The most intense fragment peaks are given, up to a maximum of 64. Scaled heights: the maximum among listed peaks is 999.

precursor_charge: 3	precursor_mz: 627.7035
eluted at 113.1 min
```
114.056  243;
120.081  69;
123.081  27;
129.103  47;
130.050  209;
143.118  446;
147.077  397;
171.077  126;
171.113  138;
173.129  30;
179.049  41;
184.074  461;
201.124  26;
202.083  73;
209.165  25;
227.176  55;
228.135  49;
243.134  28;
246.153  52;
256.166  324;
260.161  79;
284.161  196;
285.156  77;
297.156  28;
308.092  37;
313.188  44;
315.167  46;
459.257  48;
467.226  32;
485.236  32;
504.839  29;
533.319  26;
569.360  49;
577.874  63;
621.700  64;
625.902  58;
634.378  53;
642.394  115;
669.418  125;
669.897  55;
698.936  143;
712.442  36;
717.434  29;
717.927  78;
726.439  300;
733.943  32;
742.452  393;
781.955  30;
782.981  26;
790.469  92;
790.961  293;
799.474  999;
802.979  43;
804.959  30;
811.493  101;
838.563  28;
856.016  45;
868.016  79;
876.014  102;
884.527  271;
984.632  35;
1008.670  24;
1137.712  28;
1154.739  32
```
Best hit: (ac)-AGLNSLEAVKRKIQALQ
Match confidence: high, 99%
Could also be: -
Mods: acetylation on the N-terminus | Formula: C82H145N25O25 | Calculated mass: 1880.0843 Da | Cleavages seen: 11 of 16 | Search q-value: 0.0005 | Protein: Tropomyosin alpha-4 chain (Tpm4, Q6IRU2) | Location: 2-18 | Organism: Mus musculus
Peaks accounted for:
114.06: b1
130.05: y1-NH3
143.12: internal GL-CO
147.08: y1
171.08: b2
171.11: internal GL
173.13: internal SL-CO
184.07: internal NS-H2O
201.12: internal SL
202.08: internal NS
228.14: internal LN
243.13: y2-NH3
256.17: a3
260.16: y2
284.16: b3
285.16: internal GLN
297.16: internal LNS-H2O
313.19: y3-H2O
315.17: internal LNS
459.26: y4
467.23: b5-H2O
485.24: b5
533.32: y14^3+
569.36: y10-NH3^2+
577.87: y10^2+
621.70: precursor-H2O^3+
642.39: y11^2+
698.94: y12^2+
733.94: y13-NH3^2+
742.45: y13^2+
790.47: y14-H2O^2+
790.96: y14-NH3^2+
799.47: y14^2+
856.02: y15^2+
868.02: b16^2+
876.01: y16-NH3^2+
884.53: y16^2+
984.63: y8
1137.71: y10-NH3
1154.74: y10

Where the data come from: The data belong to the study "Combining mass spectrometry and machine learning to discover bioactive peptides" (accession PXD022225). Sampled organism(s): Mus musculus. Peptidome map of seven metabolically active mouse tissues (liver, muscle, ileum, brain, pancreas, epididymal and subcutaneous fat) from four diabetes-research mouse groups: leptin receptor-deficient db/db versus db/+ on C57BL/KS, and C57BL/6J on low-fat versus high-fat diet, with 12 animals per group. The data were used to train a machine learning model that ranks candidate bioactive peptides, some of which were then tested for function. Sample conditions: material: liver; strain: C57BL/KS; genotype: Lepr db/+; health: lean control; time: age 15 weeks. The peptides under study were measured in the absence of a protease digestion step. MS2 fragmentation method: HCD.